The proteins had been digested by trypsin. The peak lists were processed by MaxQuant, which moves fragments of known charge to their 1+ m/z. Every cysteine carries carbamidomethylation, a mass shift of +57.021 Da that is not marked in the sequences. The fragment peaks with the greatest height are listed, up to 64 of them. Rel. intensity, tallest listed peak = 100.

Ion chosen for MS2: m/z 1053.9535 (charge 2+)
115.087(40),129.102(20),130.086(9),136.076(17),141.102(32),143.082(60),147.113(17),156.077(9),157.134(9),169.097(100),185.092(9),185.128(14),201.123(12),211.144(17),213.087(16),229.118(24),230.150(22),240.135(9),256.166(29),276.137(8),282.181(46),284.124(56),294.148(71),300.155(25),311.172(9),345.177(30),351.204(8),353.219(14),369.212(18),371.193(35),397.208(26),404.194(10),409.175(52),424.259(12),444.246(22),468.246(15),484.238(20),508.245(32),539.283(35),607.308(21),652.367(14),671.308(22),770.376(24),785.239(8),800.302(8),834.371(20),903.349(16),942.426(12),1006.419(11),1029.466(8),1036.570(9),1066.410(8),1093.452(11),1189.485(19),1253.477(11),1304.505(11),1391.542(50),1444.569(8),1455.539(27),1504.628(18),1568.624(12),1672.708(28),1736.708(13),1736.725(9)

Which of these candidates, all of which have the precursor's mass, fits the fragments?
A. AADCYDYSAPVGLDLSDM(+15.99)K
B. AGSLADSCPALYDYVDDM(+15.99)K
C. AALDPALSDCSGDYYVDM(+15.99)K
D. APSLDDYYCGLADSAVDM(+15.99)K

Select C (AALDPALSDCSGDYYVDM(+15.99)K).

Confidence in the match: very strong
Matched peaks:
115.087,a2
129.102,y1-H2O
130.086,y1-NH3
136.076,imm Y
143.082,b2
147.113,y1
230.150,y2-CH4SO
256.166,b3
276.137,y2-H2O
282.181,int. PAL
284.124,int. DPA
294.148,y2
300.155,int. ALD
345.177,y3-CH4SO
369.212,int. PALS
371.193,b4
397.208,int. ALDP
409.175,y3
444.246,y4-CH4SO
468.246,b5
484.238,int. PALSD
508.245,y4
539.283,b6
607.308,y5-CH4SO
652.367,b7
671.308,y5
770.376,y6-CH4SO
834.371,y6
942.426,y8-CH4SO
1006.419,y8
1029.466,y9-CH4SO
1093.452,y9
1189.485,y10-CH4SO
1253.477,y10
1304.505,y11-CH4SO
1391.542,y12-CH4SO
1455.539,y12
1504.628,y13-CH4SO
1568.624,y13
1672.708,y15-CH4SO
1736.708,y15